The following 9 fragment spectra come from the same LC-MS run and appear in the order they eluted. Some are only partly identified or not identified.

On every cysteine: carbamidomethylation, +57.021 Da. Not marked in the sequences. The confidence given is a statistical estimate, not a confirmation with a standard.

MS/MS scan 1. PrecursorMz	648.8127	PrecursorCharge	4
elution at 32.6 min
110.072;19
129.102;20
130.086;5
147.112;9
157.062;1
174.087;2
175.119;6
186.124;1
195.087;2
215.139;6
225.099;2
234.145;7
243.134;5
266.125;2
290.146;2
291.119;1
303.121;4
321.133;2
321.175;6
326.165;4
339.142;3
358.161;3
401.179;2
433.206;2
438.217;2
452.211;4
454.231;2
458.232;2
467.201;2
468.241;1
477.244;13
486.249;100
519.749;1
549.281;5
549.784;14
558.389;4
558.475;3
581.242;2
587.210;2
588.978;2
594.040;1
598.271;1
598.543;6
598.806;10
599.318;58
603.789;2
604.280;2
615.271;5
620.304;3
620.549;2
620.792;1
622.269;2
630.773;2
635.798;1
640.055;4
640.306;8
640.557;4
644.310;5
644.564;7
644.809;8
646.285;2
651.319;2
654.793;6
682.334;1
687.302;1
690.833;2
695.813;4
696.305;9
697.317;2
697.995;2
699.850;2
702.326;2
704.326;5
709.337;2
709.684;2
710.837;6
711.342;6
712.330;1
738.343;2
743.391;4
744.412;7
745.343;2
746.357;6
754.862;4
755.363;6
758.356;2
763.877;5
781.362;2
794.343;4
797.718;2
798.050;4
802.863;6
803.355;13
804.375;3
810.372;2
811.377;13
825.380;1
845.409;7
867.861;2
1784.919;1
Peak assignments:
* 110.072 = imm H
* 129.102 = y1-18
* 130.086 = y1-17
* 147.112 = y1
* 174.087 = a2
* 186.124 = internal KG
* 195.087 = internal GH
* 225.099 = b4-18^2+
* 234.145 = y2
* 266.125 = internal HQ
* 291.119 = b5^2+
* 321.133 = b3-18
* 321.175 = y3
* 339.142 = b3
* 452.211 = b8^2+
* 458.232 = y4
* 467.201 = b4
* 477.244 = y8-18^2+
* 486.249 = y8^2+
* 581.242 = b5
* 598.543 = y20^4+
* 620.304 = y21^4+
* 620.549 = y21^4+ isotope
* 644.310 = precursor-18^4+
* 644.564 = precursor-17^4+
* 644.809 = precursor-17^4+ isotope
* 646.285 = b11-17^2+
* 654.793 = b11^2+
* 695.813 = b12-17^2+
* 699.850 = y12^2+
* 704.326 = b12^2+
* 709.337 = b6
* 712.330 = b18^3+
* 745.343 = b13-17^2+
* 754.862 = y13-18^2+
* 755.363 = y13-17^2+
* 763.877 = y13^2+
* 797.718 = y20^3+
* 798.050 = y20^3+ isotope
* 802.863 = b14-17^2+
* 811.377 = b14^2+
* 845.409 = y14^2+
Peptide call: NSHQNKGHYQNVVDVREEHSSK
Confidence in the match: secure
Mass error: -0.3 ppm | Species: Homo sapiens | Precursor neutral mass: 2591.222 Da

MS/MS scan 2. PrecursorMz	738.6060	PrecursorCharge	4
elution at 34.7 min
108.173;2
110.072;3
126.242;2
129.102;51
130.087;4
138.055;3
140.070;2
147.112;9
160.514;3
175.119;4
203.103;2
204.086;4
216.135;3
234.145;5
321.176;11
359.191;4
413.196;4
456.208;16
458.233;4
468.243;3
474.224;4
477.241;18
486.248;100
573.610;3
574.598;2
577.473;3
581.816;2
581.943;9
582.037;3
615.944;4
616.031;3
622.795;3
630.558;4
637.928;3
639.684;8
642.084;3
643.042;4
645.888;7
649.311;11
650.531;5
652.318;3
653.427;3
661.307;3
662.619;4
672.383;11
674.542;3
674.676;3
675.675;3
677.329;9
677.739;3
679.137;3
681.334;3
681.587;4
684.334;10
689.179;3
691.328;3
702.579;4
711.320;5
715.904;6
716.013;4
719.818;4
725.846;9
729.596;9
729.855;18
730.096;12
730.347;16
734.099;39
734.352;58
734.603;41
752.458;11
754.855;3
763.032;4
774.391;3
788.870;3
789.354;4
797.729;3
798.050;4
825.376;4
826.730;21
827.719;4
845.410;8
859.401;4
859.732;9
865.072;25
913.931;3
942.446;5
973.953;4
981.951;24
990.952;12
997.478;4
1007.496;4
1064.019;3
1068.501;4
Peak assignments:
* 110.072 = imm H
* 129.102 = y1-18
* 130.087 = y1-17
* 147.112 = y1
* 203.103 = a2
* 216.135 = y2-18
* 234.145 = y2
* 321.176 = y3
* 359.191 = b3
* 413.196 = b7^2+
* 456.208 = b4-17
* 458.233 = y4
* 477.241 = y8-18^2+
* 486.248 = y8^2+
* 622.795 = b11-18^2+
* 691.328 = y12-17^2+
* 734.099 = precursor-18^4+
* 734.352 = precursor-17^4+
* 734.603 = precursor-17^4+ isotope
* 798.050 = y20^3+
* 825.376 = b7
* 845.410 = y14^2+
* 865.072 = y22^3+
* 913.931 = y15^2+
* 942.446 = y16^2+
* 981.951 = b17-18^2+
* 990.952 = b17^2+
* 997.478 = y17-18^2+
* 1064.019 = y18^2+
* 1068.501 = b9
Peptide call: ETKNSHQN[Deamidated]KGHYQNVVDVREEHSSK
Confidence in the match: uncertain
Not ruled out: ETKN[Deamidated]SHQNKGHYQNVVDVREEHSSK - outside chance
Localization is not certain.
Species: Homo sapiens | Precursor neutral mass: 2950.395 Da

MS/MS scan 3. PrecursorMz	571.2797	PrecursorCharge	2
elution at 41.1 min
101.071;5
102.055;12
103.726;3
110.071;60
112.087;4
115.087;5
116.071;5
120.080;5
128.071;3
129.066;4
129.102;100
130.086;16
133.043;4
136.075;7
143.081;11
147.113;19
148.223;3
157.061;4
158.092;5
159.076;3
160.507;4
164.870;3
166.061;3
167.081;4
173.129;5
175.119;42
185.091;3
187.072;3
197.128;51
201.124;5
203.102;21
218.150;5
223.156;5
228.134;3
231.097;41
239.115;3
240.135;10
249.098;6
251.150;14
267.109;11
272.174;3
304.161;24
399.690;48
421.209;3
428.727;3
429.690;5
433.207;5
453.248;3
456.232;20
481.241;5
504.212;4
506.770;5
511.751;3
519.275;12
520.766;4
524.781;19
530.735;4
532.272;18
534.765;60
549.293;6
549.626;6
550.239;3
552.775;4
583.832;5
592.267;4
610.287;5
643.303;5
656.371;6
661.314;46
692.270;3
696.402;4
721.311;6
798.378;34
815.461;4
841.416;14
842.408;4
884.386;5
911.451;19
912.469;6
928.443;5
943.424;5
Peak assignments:
* 102.055 = imm E
* 110.071 = imm H
* 112.087 = imm R-17
* 158.092 = y1-17
* 175.119 = y1
* 203.102 = a2
* 223.156 = internal LH-28
* 231.097 = b2
* 239.115 = internal HE-28
* 249.098 = internal HE-18
* 251.150 = internal LH
* 267.109 = internal HE
* 304.161 = y2
* 399.690 = y6^2+
* 433.207 = y3
* 453.248 = a4
* 456.232 = y7^2+
* 481.241 = b4
* 511.751 = y8-18^2+
* 532.272 = y4
* 592.267 = b5-18
* 610.287 = b5
* 643.303 = y5-18
* 661.314 = y5
* 798.378 = y6
* 911.451 = y7
Peptide call: TELHEVEER
Confidence in the match: secure
Mass error: +3.3 ppm | Species: Homo sapiens | Precursor neutral mass: 1140.545 Da

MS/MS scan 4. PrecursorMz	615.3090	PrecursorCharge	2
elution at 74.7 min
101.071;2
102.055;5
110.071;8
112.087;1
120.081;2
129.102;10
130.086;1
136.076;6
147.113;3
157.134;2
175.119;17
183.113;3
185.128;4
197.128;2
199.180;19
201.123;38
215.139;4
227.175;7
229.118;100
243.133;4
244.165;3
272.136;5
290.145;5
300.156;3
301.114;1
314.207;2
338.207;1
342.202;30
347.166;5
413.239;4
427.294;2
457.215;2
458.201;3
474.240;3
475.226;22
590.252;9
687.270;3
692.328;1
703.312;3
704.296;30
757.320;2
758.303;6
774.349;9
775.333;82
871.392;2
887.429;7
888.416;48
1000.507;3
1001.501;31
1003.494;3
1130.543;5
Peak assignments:
* 101.071 = imm Q
* 102.055 = imm E
* 112.087 = imm R-17
* 157.134 = internal IA-28
* 175.119 = y1
* 185.128 = internal IA
* 199.180 = internal II-28
* 201.123 = a2
* 215.139 = internal EI-28
* 227.175 = internal II
* 229.118 = b2
* 243.133 = internal EI
* 272.136 = y2-18
* 290.145 = y2
* 301.114 = internal AND
* 314.207 = a3
* 342.202 = b3
* 347.166 = y3
* 457.215 = y4-18
* 458.201 = y4-17
* 475.226 = y4
* 590.252 = y5
* 687.270 = y6-17
* 704.296 = y6
* 757.320 = y7-18
* 758.303 = y7-17
* 775.333 = y7
* 871.392 = y8-17
* 888.416 = y8
* 1001.501 = y9
* 1130.543 = y10
Peptide call: VEIIANDQGN[Deamidated]R
Confidence in the match: favoured
Not ruled out: VEILANDQGN[Deamidated]R - outside chance
The I/L forms fit the peaks equally well.
Precursor neutral mass: 1228.603 Da

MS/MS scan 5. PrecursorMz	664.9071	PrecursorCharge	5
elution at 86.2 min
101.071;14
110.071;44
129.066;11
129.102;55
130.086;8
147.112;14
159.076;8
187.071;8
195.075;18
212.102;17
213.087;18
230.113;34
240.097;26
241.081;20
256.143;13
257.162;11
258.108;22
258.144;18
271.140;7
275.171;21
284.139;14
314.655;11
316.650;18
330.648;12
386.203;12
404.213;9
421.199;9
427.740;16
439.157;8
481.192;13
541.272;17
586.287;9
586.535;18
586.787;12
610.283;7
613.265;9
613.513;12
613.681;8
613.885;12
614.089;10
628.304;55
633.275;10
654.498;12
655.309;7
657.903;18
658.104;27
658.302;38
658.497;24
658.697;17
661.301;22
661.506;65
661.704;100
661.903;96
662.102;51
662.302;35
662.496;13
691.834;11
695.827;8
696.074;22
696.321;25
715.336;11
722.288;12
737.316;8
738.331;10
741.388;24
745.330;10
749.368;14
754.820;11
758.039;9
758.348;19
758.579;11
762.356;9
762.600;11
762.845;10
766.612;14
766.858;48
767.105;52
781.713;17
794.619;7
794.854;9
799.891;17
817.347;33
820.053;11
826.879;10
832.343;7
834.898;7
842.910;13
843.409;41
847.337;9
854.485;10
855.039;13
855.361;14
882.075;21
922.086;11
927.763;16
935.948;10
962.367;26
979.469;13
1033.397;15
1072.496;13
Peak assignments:
* 101.071 = a1
* 110.071 = imm H
* 129.102 = y1-18
* 130.086 = y1-17
* 147.112 = y1
* 230.113 = a2
* 240.097 = b2-18
* 241.081 = b2-17
* 257.162 = y2-18
* 258.108 = b2
* 258.144 = y2-17
* 271.140 = y4^2+
* 275.171 = y2
* 314.655 = y5^2+
* 330.648 = b5-18^2+
* 386.203 = y3-18
* 404.213 = y3
* 421.199 = internal PWH
* 427.740 = y7^2+
* 481.192 = b8-17^2+
* 541.272 = y4
* 628.304 = y5
* 661.301 = precursor-18^5+
* 661.506 = precursor-17^5+
* 661.704 = precursor-17^5+ isotope
* 661.903 = precursor-17^5+ 2nd isotope
* 662.102 = precursor-17^5+ 3rd isotope
* 696.321 = y18^3+
* 715.336 = y19^3+
* 741.388 = y6
* 745.330 = b14-18^2+
* 749.368 = y12^2+
* 781.713 = y21^3+
* 799.891 = y13^2+
* 834.898 = y14-17^2+
* 843.409 = y14^2+
* 847.337 = b7-17
* 935.948 = y16^2+
* 979.469 = y17^2+
* 1072.496 = y19^2+
Peptide call: QEPWHGENAKGESGQSTN[Deamidated]REQDLLSHEQK
Confidence in the match: uncertain
Not ruled out: QEPWHGENAKGESGQSTNREQ[Deamidated]DLLSHEQK - uncertain
Localization is not certain.
Species: Homo sapiens | Precursor neutral mass: 3319.499 Da

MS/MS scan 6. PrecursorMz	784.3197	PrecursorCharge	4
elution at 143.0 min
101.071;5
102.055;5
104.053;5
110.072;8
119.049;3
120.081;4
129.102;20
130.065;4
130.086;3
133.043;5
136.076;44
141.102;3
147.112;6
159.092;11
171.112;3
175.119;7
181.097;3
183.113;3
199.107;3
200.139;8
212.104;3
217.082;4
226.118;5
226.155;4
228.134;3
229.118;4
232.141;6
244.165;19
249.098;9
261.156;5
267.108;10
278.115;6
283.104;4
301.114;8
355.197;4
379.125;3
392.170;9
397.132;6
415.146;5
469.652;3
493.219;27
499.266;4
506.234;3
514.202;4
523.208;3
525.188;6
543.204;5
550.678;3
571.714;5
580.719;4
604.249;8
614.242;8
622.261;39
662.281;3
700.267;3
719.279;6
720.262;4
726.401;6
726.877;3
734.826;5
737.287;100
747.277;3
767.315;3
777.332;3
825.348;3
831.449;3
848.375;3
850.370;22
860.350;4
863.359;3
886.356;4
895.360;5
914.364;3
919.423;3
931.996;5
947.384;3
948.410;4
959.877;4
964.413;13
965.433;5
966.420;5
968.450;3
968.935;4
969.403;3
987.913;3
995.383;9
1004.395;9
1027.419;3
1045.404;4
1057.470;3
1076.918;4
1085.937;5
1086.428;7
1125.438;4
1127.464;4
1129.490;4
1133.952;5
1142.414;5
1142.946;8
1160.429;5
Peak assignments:
* 102.055 = a1
* 104.053 = imm M
* 110.072 = imm H
* 133.043 = imm C(cam)
* 136.076 = imm Y
* 159.092 = imm W
* 175.119 = y1
* 200.139 = internal NI-28
* 228.134 = internal NI
* 229.118 = internal ID
* 232.141 = y2
* 249.098 = b2-18
* 267.108 = b2
* 278.115 = internal YN
* 392.170 = y3
* 493.219 = y4
* 506.234 = b4-18
* 514.202 = b8-18^2+
* 523.208 = b8^2+
* 571.714 = b9-18^2+
* 580.719 = b9^2+
* 604.249 = y5-18
* 622.261 = y5
* 719.279 = y6-18
* 720.262 = y6-17
* 737.287 = y6
* 767.315 = b6-18
* 850.370 = y7
* 886.356 = y15-17^2+
* 895.360 = b14-18^2+
* 914.364 = b7
* 947.384 = y8-17
* 959.877 = b15-18^2+
* 964.413 = y8
* 987.913 = y16^2+
* 995.383 = b16-18^2+
* 1004.395 = b16^2+
* 1045.404 = b8
* 1076.918 = b17-18^2+
* 1085.937 = b17^2+
* 1133.952 = b18-18^2+
* 1142.414 = b9-18
* 1142.946 = b18^2+
* 1160.429 = b9
Peptide call: EHKETCEMDWSDKMEAYNIDETCGR
Confidence in the match: secure
Mass error: -0.8 ppm | Species: Homo sapiens | Precursor neutral mass: 3133.250 Da

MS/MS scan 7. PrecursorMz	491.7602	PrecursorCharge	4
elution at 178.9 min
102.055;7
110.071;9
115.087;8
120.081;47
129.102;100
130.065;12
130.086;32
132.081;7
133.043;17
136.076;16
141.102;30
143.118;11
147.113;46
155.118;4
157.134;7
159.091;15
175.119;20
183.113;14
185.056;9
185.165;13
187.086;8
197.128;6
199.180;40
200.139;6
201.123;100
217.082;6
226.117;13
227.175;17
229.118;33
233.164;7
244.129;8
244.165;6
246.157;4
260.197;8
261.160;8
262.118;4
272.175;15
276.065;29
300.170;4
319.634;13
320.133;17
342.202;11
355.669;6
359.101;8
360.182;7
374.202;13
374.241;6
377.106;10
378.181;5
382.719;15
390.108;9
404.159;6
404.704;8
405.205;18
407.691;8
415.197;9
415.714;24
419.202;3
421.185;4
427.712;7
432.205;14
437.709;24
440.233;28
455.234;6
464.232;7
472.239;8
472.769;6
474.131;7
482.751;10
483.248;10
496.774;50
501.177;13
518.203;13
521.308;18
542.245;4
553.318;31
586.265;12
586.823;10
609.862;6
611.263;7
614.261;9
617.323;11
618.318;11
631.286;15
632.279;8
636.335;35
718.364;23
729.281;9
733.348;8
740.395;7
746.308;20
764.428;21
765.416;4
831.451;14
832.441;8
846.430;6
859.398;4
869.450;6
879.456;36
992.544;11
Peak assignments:
* 120.081 = imm F
* 129.102 = y1-18
* 130.086 = y1-17
* 133.043 = imm C(cam)
* 147.113 = y1
* 199.180 = internal LL-28
* 201.123 = a2
* 227.175 = internal LL
* 229.118 = b2
* 244.129 = internal DK
* 260.197 = y2
* 261.160 = y4^2+
* 262.118 = internal FN
* 276.065 = internal CD
* 342.202 = internal LLD
* 374.202 = y6-17^2+
* 374.241 = y3
* 382.719 = y6^2+
* 390.108 = internal CDN
* 404.159 = internal KCD
* 440.233 = y7^2+
* 472.239 = internal LDKD
* 496.774 = y8^2+
* 518.203 = internal KCDN
* 521.308 = y4
* 553.318 = y9^2+
* 609.862 = y10^2+
* 614.261 = b5-18
* 618.318 = y5-18
* 632.279 = b5
* 636.335 = y5
* 729.281 = b6-17
* 746.308 = b6
* 764.428 = y6
* 859.398 = b7
* 879.456 = y7
* 992.544 = y8
Peptide call: DLKCDNLLLDKDFNIK
Confidence in the match: secure
Mass error: +1.6 ppm | Species: Homo sapiens | Precursor neutral mass: 1963.012 Da
Likely co-fragmented peptide: LWEVLLTGKPCR (3+), giving y1 175.119, b2 300.170, y3 432.205, y5 617.323, y6 718.364, y7 831.451

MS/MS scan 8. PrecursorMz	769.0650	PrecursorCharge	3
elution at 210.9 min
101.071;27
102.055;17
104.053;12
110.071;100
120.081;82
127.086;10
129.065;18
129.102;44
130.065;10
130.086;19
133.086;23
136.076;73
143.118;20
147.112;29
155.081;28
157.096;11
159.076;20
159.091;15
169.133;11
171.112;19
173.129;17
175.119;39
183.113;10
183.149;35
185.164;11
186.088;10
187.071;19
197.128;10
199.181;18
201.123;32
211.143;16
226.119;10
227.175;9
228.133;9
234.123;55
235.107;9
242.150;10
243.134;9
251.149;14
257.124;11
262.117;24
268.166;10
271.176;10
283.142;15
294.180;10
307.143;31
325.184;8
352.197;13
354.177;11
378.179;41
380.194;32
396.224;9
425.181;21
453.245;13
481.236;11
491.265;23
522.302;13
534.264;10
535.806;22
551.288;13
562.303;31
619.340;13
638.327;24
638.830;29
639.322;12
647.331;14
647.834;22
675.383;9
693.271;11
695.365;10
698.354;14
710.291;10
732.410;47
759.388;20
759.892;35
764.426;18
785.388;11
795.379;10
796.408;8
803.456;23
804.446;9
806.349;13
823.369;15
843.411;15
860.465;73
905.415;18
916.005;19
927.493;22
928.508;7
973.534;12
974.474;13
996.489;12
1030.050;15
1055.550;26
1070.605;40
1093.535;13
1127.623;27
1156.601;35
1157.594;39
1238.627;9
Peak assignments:
* 101.071 = imm Q
* 120.081 = imm F
* 129.102 = y1-18
* 130.086 = y1-17
* 136.076 = imm Y
* 147.112 = y1
* 186.088 = internal GAG
* 228.133 = internal VGA
* 234.123 = a2
* 242.150 = internal LGA
* 257.124 = internal GAQ
* 262.117 = b2
* 268.166 = internal GPL
* 283.142 = internal QGP
* 307.143 = y2
* 325.184 = internal GPLG
* 354.177 = internal AQGP
* 378.179 = y3
* 396.224 = internal QGPL
* 425.181 = b3
* 491.265 = y4
* 535.806 = y11^2+
* 562.303 = y5
* 675.383 = y6
* 693.271 = b7-17
* 710.291 = b7
* 732.410 = y7
* 795.379 = a8
* 803.456 = y8
* 806.349 = b8-17
* 823.369 = b8
* 860.465 = y9
* 905.415 = b9-17
* 973.534 = y10
* 1070.605 = y11
* 1127.623 = y12
Peptide call: NFYGGNGIVGAQGPLGAGIALACK
Confidence in the match: secure
Mass error: +2.0 ppm | Species: Homo sapiens | Precursor neutral mass: 2304.173 Da

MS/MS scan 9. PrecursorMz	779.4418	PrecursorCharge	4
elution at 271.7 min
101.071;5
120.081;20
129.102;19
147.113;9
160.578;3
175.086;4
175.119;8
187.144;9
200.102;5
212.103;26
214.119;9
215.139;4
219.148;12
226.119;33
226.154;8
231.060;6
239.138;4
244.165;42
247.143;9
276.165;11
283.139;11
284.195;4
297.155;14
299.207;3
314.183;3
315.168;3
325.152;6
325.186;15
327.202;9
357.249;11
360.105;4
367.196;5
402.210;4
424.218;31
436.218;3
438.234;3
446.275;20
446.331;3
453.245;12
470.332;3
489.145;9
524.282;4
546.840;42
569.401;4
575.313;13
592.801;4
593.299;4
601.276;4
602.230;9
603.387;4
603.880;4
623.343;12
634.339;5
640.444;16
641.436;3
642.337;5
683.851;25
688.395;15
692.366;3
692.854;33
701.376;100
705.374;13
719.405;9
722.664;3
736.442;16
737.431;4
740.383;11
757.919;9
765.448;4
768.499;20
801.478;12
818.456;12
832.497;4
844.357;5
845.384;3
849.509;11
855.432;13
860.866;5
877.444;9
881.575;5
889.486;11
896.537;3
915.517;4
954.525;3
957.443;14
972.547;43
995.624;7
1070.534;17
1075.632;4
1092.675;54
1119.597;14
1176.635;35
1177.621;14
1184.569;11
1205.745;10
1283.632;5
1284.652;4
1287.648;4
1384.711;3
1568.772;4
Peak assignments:
* 101.071 = imm Q
* 129.102 = y1-18
* 147.113 = y1
* 214.119 = internal GGV
* 226.154 = y2-18
* 231.060 = b2
* 244.165 = y2
* 284.195 = internal LLG
* 315.168 = internal GGVT
* 325.186 = internal LPN
* 327.202 = internal LGGV
* 357.249 = y3
* 360.105 = b3
* 453.245 = internal PNIQ
* 470.332 = y4
* 489.145 = b4
* 524.282 = internal PNIQA
* 546.840 = y10^2+
* 569.401 = y5
* 592.801 = b11^2+
* 593.299 = b11^2+ isotope
* 602.230 = b5
* 603.387 = y11^2+
* 640.444 = y6
* 642.337 = b12^2+
* 683.851 = b13-18^2+
* 692.854 = b13^2+
* 740.383 = b14-18^2+
* 765.448 = y15-17^2+
* 768.499 = y7
* 844.357 = b7
* 877.444 = b17^2+
* 881.575 = y8
* 957.443 = b8
* 995.624 = y9
* 1070.534 = b9
* 1075.632 = y10-17
* 1092.675 = y10
* 1184.569 = b11
* 1205.745 = y11
* 1283.632 = b12
* 1384.711 = b13
Peptide call: N[Deamidated]DEELNKLLGGVTIAQGGVLPNIQAVLLPK
Confidence in the match: secure
Mass error: +1.4 ppm | Precursor neutral mass: 3113.738 Da

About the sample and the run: The biological source of the sample is Homo sapiens. Cleaved with trypsin. The fragments were produced by HCD.